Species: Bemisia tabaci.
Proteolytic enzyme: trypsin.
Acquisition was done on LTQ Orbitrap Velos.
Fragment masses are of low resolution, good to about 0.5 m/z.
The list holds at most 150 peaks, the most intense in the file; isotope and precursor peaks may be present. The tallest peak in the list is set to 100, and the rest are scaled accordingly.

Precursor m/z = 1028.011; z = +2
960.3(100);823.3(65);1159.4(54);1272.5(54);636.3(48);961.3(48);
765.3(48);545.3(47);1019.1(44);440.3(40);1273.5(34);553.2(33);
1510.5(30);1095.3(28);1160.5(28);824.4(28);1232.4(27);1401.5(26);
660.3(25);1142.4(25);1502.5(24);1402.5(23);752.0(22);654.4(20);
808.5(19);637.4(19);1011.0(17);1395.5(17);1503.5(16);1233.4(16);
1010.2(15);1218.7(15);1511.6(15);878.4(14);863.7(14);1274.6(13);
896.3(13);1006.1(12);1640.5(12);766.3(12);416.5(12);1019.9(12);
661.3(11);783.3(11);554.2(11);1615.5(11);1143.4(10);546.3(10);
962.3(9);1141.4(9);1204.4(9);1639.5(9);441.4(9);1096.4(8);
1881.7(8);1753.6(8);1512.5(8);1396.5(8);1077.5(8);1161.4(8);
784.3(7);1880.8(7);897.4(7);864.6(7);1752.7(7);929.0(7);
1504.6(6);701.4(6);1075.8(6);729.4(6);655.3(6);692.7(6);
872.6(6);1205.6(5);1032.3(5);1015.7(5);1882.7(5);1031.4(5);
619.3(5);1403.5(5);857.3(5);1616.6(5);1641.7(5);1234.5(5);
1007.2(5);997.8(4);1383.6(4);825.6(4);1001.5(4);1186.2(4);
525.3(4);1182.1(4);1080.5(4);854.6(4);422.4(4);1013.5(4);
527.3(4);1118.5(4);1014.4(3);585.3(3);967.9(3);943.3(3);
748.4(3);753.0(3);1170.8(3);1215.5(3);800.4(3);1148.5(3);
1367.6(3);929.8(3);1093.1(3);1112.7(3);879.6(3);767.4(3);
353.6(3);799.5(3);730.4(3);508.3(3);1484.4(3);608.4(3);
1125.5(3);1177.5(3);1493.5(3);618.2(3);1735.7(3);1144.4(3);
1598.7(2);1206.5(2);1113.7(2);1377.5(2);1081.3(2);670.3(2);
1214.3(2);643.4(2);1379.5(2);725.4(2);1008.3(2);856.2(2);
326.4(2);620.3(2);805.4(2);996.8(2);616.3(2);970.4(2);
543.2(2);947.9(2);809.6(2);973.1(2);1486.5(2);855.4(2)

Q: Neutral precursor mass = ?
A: 2054.007 Da, the result of (m/z minus 1.00728) times 2.

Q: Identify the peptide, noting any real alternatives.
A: (pyro)-QSLQLTELQAHYDEIQR (confidence 0.99)

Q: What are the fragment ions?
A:
- y4, 545.3
- y5, 660.3
- y6, 823.3
- y7, 960.3
- y8, 1031.4
- y9, 1159.4
- y10, 1272.5
- y11, 1401.5
- y12, 1502.5
- y12++, 752.0
- y13, 1615.5
- y13++, 808.5
- b4, 440.3
- b5, 553.2
- b6, 654.4
- b7, 783.3
- b8, 896.3
- b10, 1095.3
- b11, 1232.4
- b12, 1395.5
- b13, 1510.5
- b14, 1639.5
- b15, 1752.7
- b16, 1880.8
- y7-NH3, 943.3
- y8-H2O, 1013.5
- y9-H2O, 1141.4
- y9-NH3, 1142.4
- y11-H2O, 1383.6
- y13-NH3, 1598.7
- b7-H2O, 765.3
- b8-H2O, 878.4
- b10-H2O, 1077.5
- b11-NH3, 1215.5
- b12-H2O, 1377.5
- b13-NH3, 1493.5
- b15-NH3, 1735.7
- a5, 525.3
- p-H2O++, 1019.1
- b4 13C, 441.4
- y4 13C, 546.3
- b5 13C, 554.2
- b6 13C, 655.3
- y5 13C, 661.3
- y6 13C, 824.4
- b8-H2O 13C, 879.6
- b8 13C, 897.4
- y7 13C, 961.3
- b10 13C, 1096.4
- y9-NH3 13C, 1143.4
- y9 13C, 1160.5
- b11 13C, 1233.4
- y10 13C, 1273.5
- b12 13C, 1396.5
- y11 13C, 1402.5
- y12 13C, 1503.5
- b13 13C, 1511.6
- y13 13C, 1616.6
- b15 13C, 1753.6
- b16 13C, 1881.7

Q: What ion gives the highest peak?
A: You are looking at y7 at m/z 960.3, which corresponds to the last 7 residues (HYDEIQR), charge 1+.

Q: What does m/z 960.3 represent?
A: The signal at m/z 960.3 is annotated y7: the last 7 residues (HYDEIQR), charge 1+.

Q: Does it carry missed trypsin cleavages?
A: It has none.